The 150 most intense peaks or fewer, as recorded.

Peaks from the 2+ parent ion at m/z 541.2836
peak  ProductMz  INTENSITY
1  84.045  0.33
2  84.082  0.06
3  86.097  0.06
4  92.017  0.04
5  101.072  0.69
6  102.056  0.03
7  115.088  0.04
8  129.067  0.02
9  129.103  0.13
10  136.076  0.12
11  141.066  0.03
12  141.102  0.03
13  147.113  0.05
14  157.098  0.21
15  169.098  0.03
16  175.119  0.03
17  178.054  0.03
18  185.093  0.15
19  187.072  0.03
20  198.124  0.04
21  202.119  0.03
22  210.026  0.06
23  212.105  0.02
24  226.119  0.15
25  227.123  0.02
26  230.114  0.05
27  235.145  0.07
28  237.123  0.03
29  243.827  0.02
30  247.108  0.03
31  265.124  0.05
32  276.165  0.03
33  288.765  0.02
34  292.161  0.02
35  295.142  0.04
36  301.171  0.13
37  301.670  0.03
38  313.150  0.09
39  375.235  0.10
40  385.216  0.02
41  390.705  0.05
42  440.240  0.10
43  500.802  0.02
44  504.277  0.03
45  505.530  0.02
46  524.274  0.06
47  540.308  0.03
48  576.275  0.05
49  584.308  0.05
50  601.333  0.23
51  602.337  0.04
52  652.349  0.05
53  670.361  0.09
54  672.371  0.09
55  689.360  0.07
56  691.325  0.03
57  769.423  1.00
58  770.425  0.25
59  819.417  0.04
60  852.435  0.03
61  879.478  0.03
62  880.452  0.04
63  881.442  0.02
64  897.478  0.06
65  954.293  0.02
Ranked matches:
1. SPQPAPETRV (99%)
Formula: C46H76N14O16; Error: -3.4 ppm; Intensity explained: 71%; Taxon: Gibberella zeae; Measured neutral mass: 1080.553 Da
Ion assignments: 84.045 imm. E-H2O, 101.072 imm. Q, 102.056 imm. E, 141.102 int PA-CO, 157.098 a2, 169.098 int PA, 185.093 b2, 198.124 int PQ-CO, 226.119 int PQ, 227.123 int PQ iso1, 292.161 y5-H2O++, 295.142 b3-H2O, 301.171 y5++, 301.670 y5++ iso1, 313.150 b3, 375.235 y3, 385.216 y7++, 440.240 y8-H2O++, 504.277 y4, 584.308 y5-NH3, 601.333 y5, 602.337 y5 iso1, 672.371 y6, 769.423 y7, 770.425 y7 iso1, 879.478 y8-H2O, 880.452 y8-NH3, 897.478 y8

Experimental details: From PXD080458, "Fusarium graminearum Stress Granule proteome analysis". Sample organism: Fusarium graminearum. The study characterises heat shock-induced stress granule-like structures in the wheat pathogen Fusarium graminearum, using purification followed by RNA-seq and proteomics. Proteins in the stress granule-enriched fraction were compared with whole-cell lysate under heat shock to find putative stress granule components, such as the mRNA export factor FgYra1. Sample conditions: extract: stress granule-enriched fraction. Proteolysis was carried out with trypsin. MS/MS acquired on Q Exactive.